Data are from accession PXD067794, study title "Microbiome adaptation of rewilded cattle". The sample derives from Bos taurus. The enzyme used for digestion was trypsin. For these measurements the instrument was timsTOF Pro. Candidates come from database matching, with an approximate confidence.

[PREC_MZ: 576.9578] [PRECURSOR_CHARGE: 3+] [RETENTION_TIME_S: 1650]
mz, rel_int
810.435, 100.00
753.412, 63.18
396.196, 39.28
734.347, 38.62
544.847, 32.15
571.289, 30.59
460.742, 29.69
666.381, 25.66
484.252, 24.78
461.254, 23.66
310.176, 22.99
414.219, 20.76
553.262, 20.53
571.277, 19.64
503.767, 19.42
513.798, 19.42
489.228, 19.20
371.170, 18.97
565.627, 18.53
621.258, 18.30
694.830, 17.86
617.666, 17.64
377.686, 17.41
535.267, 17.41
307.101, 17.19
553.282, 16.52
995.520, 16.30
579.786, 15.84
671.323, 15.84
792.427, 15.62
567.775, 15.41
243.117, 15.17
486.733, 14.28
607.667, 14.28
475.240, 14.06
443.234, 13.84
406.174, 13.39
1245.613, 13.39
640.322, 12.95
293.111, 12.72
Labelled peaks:
y2 310.176
b3 371.170
int(YGQG) 406.174
y9-H2O²⁺ 460.742
b4 484.252
b5-H2O 553.282
prec-NH3³⁺ 571.277
b5 571.289
y11²⁺ 579.786
y6 666.381
b6 734.347
y7 753.412
y8-H2O 792.427
y8 810.435
y10 995.520
y12 1245.613
Candidate peptides:
#1 QNQISYGQGSGTVVYK	confident
PTMs: none | Calculated monoisotopic mass: 1727.8479 Da | Mass error: +2.1 ppm | Intensity explained: 51% | Bond coverage: 8 of 15 | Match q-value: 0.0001 | Protein match: Olfactomedin 4 (OLFM4, F1MVJ8) | Protein's organism: Bos taurus | Observed mass: 1727.852 Da | Residues the ladder does not order: Q1-Q3, G7-Q8, G11-V14, Y15-K16